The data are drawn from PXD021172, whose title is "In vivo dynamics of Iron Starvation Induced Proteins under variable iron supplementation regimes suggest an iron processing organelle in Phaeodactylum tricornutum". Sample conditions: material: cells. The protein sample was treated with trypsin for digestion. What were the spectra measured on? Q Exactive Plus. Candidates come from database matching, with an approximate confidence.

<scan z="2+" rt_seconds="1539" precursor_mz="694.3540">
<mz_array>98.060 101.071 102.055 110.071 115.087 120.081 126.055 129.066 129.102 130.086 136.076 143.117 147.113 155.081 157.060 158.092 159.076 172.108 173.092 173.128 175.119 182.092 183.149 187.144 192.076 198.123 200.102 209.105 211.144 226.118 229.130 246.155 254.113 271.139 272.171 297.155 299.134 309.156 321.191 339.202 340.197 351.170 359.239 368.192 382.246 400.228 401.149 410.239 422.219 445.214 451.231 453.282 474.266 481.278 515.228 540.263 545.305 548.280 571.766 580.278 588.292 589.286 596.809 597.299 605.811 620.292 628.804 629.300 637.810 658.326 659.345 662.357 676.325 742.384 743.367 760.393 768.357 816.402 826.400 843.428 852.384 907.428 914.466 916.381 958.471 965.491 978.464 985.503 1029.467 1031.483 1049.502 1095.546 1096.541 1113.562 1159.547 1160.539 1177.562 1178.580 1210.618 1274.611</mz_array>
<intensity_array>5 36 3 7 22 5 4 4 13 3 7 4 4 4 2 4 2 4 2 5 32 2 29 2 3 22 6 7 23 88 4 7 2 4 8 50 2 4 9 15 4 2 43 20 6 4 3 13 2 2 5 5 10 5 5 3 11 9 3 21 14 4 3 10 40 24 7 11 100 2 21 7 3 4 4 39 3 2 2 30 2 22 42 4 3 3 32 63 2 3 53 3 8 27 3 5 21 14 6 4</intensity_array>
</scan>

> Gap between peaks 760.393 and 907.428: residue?
A gap of 147.035 fits methionine (M) with oxidation, residue mass 147.035.

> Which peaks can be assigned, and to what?
- y1 +R, 175.119
- y2 +A, 246.155
- y3 +L, 359.239
- y4 +D, 474.266
- y5 +A, 545.305
- y6 +N, 659.345
- y7 +T, 760.393
- y8 +M(ox), 907.428
- y9 +A, 978.464
- y10 +A, 1049.502
- y11 +Q, 1177.562
- y11 2+, 589.286
- y12 +P, 1274.611
- y12 2+, 637.810
- b2 +IP, 211.144
- b3 +Q, 339.202
- b4 +A, 410.239
- b5 +A, 481.278
- b10, 1029.467
- y1-NH3, 158.092
- y2-NH3, 229.130
- y7-H2O, 742.384
- y7-NH3, 743.367
- y8-CH4SO, 843.428
- y8-H2O 2+, 445.214
- y9-CH4SO, 914.466
- y10-CH4SO, 985.503
- y10-H2O, 1031.483
- y11-CH4SO, 1113.562
- y11-H2O, 1159.547
- y11-NH3, 1160.539
- y11-H2O 2+, 580.278
- y12-CH4SO, 1210.618
- y12-CH4SO 2+, 605.811
- y12-H2O 2+, 628.804
- y12-NH3 2+, 629.300
- b3-H2O, 321.191
- a2, 183.149
- a4, 382.246
- a5, 453.282
- parent-CH4SO 2+, 662.357
- int. QA-CO, 172.108
- int. PQ-CO, 198.123
- int. QA, 200.102
- int. PQ, 226.118
- int. QAA, 271.139
- int. PQA, 297.155
- int. PQAA, 368.192
- int. PQAAM(ox), 515.228
- immonium Q, 101.071

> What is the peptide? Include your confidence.
IPQAAM(ox)TNADLAR
Confidence: secure
Runners-up: none close

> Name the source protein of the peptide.
Large ribosomal subunit protein uL4 C-terminal domain-containing protein (PHATRDRAFT_51018, B7G1Y6), residues 294 to 306; it is shared, with other genes numbering 1.

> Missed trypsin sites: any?
No, none.

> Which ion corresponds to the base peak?
Ion: y12 2+. m/z: 637.810. Corresponds to the last 12 residues (PQAAMTNADLAR), charge 2+.